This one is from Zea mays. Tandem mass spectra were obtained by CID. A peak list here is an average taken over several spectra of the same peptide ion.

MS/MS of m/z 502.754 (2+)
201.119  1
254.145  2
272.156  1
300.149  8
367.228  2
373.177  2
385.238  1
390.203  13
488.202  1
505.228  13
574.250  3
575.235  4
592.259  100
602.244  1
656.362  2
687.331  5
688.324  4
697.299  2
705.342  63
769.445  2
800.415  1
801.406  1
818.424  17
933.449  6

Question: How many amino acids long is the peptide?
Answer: 9 residues in total.

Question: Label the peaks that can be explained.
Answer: 201.12 int. LS, 272.16 a3+, 300.15 b3+, 373.18 y3-NH3+, 390.20 y3+, 488.20 y4-NH3+, 505.23 y4+, 574.25 y5-H2O+, 575.24 y5-NH3+, 592.26 y5+, 687.33 y6-H2O+, 688.32 y6-H2O+ 13C, 705.34 y6+, 800.42 y7-H2O+, 801.41 y7-H2O+ 13C, 818.42 y7+, 933.45 y8+

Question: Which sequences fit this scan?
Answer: ADLLSDSQR
Assignment confidence: almost certain, 99%

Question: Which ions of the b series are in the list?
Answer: b3.